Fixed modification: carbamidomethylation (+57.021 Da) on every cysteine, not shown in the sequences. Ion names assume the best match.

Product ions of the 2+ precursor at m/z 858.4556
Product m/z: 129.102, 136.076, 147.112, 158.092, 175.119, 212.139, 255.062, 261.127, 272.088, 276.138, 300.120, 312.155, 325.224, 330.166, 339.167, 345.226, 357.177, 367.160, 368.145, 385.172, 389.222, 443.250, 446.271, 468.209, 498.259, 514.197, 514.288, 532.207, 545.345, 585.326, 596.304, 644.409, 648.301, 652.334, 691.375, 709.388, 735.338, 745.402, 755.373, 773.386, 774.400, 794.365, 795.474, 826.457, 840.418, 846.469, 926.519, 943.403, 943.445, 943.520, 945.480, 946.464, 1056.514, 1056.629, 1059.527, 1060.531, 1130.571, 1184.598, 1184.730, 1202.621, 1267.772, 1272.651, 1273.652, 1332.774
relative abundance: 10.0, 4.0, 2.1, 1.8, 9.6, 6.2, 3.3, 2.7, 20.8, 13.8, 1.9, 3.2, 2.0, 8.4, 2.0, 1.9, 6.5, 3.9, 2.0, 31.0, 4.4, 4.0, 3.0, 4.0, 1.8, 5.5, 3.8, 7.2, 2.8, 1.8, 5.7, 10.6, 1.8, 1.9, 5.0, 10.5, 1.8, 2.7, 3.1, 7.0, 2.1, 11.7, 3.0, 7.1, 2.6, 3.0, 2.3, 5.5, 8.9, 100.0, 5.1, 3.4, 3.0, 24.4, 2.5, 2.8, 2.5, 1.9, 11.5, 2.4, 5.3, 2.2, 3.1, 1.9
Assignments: 943.52 is y9 | 644.41 is y6 | 175.12 is y1 | 532.21 is b4 | 773.39 is b6 | 514.20 is b4-H2O | 755.37 is b6-H2O | 846.47 is y8 | 446.27 is y4 | 545.35 is y5 | 345.23 is y3 | 300.12 is internal PSD | 158.09 is y1-NH3 | 498.26 is internal PSDVV
Candidates:
  (carb)-N(deam)ELMKLPSDVVTAVR, confident, 99%
PTMs: carbamylation on the N-terminus and deamidation on N1
Formula: C73H126N20O25S
Monoisotopic mass: 1714.8924 Da
Error: +2.5 ppm
Matched intensity: 36%

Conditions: Sampled organism(s): Homo sapiens. Conditions of this sample: clinical group: histologically normal; time: fetal; material: gut; extract: basic reversed-phase peptide fractionation; method: basic reversed-phase fractionation, LTQ Orbitrap Elite; fraction: 18. Enzyme used for proteolysis: trypsin. Which fragmentation method? HCD.